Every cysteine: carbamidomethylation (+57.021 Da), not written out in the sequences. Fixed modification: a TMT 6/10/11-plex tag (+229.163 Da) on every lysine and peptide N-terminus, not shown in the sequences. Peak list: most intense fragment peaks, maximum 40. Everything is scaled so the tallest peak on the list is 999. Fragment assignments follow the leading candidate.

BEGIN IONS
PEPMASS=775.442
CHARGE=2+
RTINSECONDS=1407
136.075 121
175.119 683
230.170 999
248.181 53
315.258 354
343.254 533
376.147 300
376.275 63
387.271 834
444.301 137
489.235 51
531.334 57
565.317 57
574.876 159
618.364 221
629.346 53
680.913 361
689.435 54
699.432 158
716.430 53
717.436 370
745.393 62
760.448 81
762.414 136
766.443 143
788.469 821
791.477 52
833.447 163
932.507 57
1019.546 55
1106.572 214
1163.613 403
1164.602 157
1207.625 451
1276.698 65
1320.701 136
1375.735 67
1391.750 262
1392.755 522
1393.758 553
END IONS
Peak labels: 175.119 y1 +R, 387.271 y3 +LV, 762.414 y6 +PYD, 833.447 y7 +A, 932.507 y8 +V, 1019.546 y9 +S, 1106.572 y10 +S, 1207.625 y11 +T, 343.254 b1 +I, 444.301 b2 +T, 531.334 b3 +S, 618.364 b4 +S, 717.436 b5 +V, 788.469 b6 +A, 1163.613 b9 +PYD, 1276.698 b10 +L, 745.393 y6-NH3, 699.432 b5-H2O, 315.258 a1, 689.435 a5, 766.443 precursor-H2O²⁺, 376.147 internal PYD, 489.235 internal PYDL, 136.075 imm(Y), 230.170 tag ion
Match: ITSSVAPYDLVR
Reliability: 99%
Chemical formula: C67[13C]4H117N16[15N]O21
Cleavages seen: 9 of 11
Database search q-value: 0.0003
Protein match: UDP-N-acetylglucosamine 1-carboxyvinyltransferase (murA, A0A5P6N974)
Protein positions: 85-96
Taxon: Qipengyuania flava
Residues the ladder does not order: P7-D9

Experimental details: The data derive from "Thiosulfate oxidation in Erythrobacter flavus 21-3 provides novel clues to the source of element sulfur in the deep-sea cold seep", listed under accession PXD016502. Sample species: Qipengyuania flava. Experimental condition: strain: 21-3; genome: CP032228; material: cells; genotype: wild type; medium: 2216E marine broth in artificial seawater. The protease here was trypsin. The instrument was Q Exactive Plus, and the fragmentation method was HCD.